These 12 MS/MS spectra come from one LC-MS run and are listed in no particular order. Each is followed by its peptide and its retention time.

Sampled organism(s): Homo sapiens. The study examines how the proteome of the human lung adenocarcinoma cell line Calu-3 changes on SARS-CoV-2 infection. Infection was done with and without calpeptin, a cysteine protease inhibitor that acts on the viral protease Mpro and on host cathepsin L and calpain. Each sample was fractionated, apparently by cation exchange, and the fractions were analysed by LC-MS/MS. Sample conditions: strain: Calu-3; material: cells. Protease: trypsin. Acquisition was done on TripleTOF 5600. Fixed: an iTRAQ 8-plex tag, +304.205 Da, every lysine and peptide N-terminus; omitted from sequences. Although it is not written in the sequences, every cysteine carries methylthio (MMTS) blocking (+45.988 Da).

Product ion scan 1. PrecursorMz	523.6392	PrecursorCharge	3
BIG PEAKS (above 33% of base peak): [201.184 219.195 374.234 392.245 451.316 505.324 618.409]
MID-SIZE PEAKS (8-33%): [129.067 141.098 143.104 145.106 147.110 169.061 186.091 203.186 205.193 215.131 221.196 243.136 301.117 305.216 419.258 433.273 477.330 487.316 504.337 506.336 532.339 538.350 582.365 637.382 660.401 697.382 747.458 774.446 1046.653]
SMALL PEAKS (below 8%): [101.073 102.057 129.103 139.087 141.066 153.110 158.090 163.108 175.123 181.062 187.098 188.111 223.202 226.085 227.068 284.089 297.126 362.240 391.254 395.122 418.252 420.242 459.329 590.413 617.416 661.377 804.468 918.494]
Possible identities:
#1 SLLEGQDAK (0.99)
Labelled peaks:
505.32  b2
451.32  y1
392.25  b1
618.41  b3
637.38  y3
487.32  b2-18
747.46  b4
477.33  a2
590.41  a3
804.47  b5
Retention time: 33.8 min

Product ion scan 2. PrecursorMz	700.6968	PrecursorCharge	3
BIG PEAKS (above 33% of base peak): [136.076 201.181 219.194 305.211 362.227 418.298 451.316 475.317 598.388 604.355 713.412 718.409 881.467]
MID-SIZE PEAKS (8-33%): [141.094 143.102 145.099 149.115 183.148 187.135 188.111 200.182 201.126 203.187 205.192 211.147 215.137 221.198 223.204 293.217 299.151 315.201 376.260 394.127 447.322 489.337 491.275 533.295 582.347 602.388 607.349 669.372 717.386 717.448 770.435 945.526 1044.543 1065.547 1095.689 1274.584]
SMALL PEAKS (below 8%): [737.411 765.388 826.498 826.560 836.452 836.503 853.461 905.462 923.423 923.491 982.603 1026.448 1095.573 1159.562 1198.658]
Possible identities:
#1 GIENYYDDLDFK (0.99)
Labelled peaks:
451.32  y1
136.08  imm. Y
713.41  y3
718.41  b4
604.36  b3
881.47  b5
475.32  b2
598.39  y2
305.21  cleaved tag
447.32  a2
1274.58  b8
394.13  int. YDD
1044.54  b6
826.50  y4
1159.56  b7
Retention time: 50.1 min

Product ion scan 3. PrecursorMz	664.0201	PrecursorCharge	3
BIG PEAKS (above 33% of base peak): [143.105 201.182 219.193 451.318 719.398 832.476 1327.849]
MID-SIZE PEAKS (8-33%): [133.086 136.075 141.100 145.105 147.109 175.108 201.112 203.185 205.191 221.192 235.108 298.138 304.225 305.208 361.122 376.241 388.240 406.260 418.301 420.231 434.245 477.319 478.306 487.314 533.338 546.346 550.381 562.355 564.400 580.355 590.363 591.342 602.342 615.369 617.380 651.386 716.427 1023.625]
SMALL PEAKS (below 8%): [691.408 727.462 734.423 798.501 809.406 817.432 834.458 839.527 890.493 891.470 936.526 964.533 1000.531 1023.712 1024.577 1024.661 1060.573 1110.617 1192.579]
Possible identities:
#1 TANQLMNDFAEK (0.99)
Labelled peaks:
451.32  y1
719.40  b4
832.48  b5
651.39  y3
591.34  b3
580.36  y2
406.26  b1
562.36  y2-18
1192.58  b8
Retention time: 46.1 min

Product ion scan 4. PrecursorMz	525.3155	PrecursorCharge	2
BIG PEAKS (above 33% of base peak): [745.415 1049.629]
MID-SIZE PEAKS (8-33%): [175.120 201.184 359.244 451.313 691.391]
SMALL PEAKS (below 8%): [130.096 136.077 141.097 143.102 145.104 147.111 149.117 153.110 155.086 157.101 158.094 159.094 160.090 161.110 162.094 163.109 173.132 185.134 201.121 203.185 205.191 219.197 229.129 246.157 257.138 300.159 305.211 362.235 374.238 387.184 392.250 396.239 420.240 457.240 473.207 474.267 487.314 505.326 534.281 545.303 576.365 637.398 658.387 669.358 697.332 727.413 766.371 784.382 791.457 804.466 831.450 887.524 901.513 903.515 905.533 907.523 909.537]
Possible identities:
#1 SLADIAR (0.99)
Labelled peaks:
1049.63  parent
359.24  y3
691.39  b4
175.12  y1
158.09  y1-17
392.25  b1
229.13  y2-17
505.33  b2
305.21  cleaved tag
658.39  y6
804.47  b5
487.31  b2-18
545.30  y5
576.37  b3
457.24  y4-17
474.27  y4
246.16  y2
Retention time: 34.3 min

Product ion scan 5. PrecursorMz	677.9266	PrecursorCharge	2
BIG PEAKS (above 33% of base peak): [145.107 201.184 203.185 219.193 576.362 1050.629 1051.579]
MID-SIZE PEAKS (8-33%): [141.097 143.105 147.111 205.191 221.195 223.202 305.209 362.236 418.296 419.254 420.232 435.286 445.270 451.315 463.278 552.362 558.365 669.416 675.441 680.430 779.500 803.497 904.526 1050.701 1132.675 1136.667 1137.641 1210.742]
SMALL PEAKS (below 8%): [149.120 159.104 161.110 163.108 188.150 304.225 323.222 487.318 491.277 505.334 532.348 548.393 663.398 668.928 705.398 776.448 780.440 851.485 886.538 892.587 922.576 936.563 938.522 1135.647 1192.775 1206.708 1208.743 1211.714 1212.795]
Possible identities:
#1 GTLVQTK (0.99)
Labelled peaks:
576.36  b3
451.32  y1
675.44  b4
463.28  b2
362.24  b1
803.50  b5
680.43  y3
779.50  y4
552.36  y2
669.42  parent-17^2
558.37  b3-18
435.29  a2
445.27  b2-18
904.53  b6
668.93  parent-18^2
892.59  y5
663.40  y3-17
886.54  b6-18
Retention time: 30.0 min

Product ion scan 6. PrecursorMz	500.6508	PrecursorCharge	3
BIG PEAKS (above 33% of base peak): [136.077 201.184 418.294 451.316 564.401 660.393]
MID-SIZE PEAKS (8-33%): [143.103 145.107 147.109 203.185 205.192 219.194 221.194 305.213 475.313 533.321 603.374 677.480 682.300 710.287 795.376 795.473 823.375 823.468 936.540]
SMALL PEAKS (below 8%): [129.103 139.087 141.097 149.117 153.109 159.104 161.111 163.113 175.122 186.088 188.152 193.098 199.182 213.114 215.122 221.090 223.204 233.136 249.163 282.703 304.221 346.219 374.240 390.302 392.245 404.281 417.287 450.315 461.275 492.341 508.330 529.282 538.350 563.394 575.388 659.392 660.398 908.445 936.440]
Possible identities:
#1 IGQGYLIK (0.99)
Labelled peaks:
451.32  y1
136.08  imm. Y
564.40  y2
418.29  b1
823.47  b5
305.21  cleaved tag
603.37  b3
677.48  y3
533.32  y7-17^2
475.31  b2
936.54  b6
186.09  int. GQ
390.30  a1
660.40  b4
193.10  int. GY-28
282.70  y2^2
575.39  a3
221.09  int. GY
Retention time: 41.4 min

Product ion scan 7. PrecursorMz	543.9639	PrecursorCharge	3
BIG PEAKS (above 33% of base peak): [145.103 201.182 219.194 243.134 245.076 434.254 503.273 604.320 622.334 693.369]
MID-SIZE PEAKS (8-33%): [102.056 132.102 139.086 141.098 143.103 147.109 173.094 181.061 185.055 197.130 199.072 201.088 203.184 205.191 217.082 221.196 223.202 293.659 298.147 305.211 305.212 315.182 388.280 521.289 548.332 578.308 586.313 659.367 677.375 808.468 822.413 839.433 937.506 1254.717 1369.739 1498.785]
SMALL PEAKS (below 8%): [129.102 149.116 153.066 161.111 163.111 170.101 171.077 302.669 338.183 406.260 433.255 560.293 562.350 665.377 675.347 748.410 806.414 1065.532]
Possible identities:
#1 ESTAEKDEL (0.99)
Labelled peaks:
434.25  b1
604.32  b3-18
503.27  b2-18
243.13  y2-18
622.33  b3
693.37  b4
132.10  y1
305.21  cleaved tag
521.29  b2
102.06  imm. E
677.38  int. EKD
1254.72  b6
1369.74  b7
822.41  b5
659.37  int. EKD-18
808.47  y4
937.51  y5
1498.79  b8
748.41  int. AEKD
806.41  int. EKDE
665.38  a4
406.26  a1
Retention time: 30.8 min

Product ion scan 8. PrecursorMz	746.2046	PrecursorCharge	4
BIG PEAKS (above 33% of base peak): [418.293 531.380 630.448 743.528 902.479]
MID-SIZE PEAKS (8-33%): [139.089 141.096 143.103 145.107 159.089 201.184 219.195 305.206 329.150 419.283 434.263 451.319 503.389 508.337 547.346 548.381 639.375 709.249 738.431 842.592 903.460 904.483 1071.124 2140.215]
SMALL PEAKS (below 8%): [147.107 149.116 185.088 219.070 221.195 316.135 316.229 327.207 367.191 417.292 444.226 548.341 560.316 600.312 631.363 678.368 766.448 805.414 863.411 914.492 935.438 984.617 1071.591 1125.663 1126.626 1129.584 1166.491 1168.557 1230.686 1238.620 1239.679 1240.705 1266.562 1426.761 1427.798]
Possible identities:
#1 LIVLVPPSKPTVNIPSSATIGNR (0.99)
Labelled peaks:
630.45  b3
531.38  b2
743.53  b4
418.29  b1
902.48  y9
842.59  b5
503.39  a2
2140.22  y18
1426.76  y14
805.41  y8
631.36  y6
560.32  y5
1129.58  y11
Retention time: 52.7 min

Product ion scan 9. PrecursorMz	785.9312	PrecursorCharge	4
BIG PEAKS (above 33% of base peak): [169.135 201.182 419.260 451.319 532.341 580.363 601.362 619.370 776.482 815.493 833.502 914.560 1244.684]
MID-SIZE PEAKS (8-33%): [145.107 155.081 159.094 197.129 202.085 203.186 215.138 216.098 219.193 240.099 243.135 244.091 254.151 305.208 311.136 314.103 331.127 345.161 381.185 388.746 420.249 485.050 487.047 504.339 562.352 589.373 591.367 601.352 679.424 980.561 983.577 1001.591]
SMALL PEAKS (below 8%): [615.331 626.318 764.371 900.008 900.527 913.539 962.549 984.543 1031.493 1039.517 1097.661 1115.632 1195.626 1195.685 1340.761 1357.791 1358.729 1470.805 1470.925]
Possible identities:
#1 NLSPVVSNELLEQAFSQFGPVEK (0.99)
Labelled peaks:
619.37  b3
815.49  b5
833.50  y5
580.36  y2
1244.68  b9
914.56  b6
451.32  y1
532.34  b2
776.48  y4
419.26  b1
169.14  int. PV-28
601.36  b3-18
197.13  int. PV
331.13  int. SNE
388.75  y4^2
679.42  y3
980.56  y6
562.35  y2-18
155.08  int. GP
216.10  int. SQ
1001.59  b7
243.14  int. EL
215.14  int. EL-28
504.34  a2
591.37  a3
244.09  int. NE
254.15  int. GPV
983.58  b7-18
626.32  int. PVVSNE
1195.69  y8
962.55  y6-18
1115.63  b8
Retention time: 64.1 min

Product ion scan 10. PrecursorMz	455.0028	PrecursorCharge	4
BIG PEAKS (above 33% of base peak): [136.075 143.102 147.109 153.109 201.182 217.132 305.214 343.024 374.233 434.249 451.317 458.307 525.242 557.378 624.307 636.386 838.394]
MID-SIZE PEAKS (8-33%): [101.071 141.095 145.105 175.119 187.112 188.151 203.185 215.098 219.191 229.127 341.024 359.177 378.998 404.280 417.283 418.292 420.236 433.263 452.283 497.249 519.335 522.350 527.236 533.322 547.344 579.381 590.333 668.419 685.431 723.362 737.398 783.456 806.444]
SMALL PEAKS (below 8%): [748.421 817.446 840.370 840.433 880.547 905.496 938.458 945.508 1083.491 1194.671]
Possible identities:
#1 CAVVDVPFGGAK (0.99)
Labelled peaks:
451.32  y1
525.24  b2
624.31  b3
838.39  b5
636.39  y4
522.35  y2
783.46  y5
497.25  a2
723.36  b4
579.38  y3
Retention time: 50.5 min

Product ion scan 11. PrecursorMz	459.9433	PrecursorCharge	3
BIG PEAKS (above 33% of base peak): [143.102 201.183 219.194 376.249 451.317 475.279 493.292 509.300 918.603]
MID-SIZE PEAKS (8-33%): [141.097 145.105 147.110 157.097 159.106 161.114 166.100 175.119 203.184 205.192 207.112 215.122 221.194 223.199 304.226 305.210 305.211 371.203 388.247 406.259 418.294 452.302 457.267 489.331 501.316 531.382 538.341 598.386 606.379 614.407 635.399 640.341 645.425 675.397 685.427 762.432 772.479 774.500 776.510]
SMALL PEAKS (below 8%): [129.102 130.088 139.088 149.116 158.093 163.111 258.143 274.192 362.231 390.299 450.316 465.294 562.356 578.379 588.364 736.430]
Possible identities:
#1 TSISSFK (0.98)
Labelled peaks:
451.32  y1
475.28  b2-18
493.29  b2
305.21  cleaved tag
598.39  y2
406.26  b1
606.38  b3
675.40  b4-18
762.43  b5-18
588.36  b3-18
465.29  a2
578.38  a3
Retention time: 35.3 min

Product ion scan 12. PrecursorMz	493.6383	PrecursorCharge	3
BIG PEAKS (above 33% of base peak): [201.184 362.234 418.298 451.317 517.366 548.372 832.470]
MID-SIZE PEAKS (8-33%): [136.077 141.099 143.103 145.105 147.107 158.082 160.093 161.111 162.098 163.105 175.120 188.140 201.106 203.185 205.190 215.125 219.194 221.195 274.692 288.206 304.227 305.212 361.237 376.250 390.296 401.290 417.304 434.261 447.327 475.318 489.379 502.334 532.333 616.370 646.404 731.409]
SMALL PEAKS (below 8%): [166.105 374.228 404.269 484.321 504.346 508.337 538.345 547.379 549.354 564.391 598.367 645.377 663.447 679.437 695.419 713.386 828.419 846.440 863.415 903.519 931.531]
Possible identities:
#1 LVEEGVPK (0.99)
Labelled peaks:
548.37  y2
451.32  y1
418.30  b1
832.47  b5
517.37  b2
305.21  cleaved tag
646.40  b3
274.69  y2^2
390.30  a1
489.38  a2
931.53  b6
Retention time: 36.7 min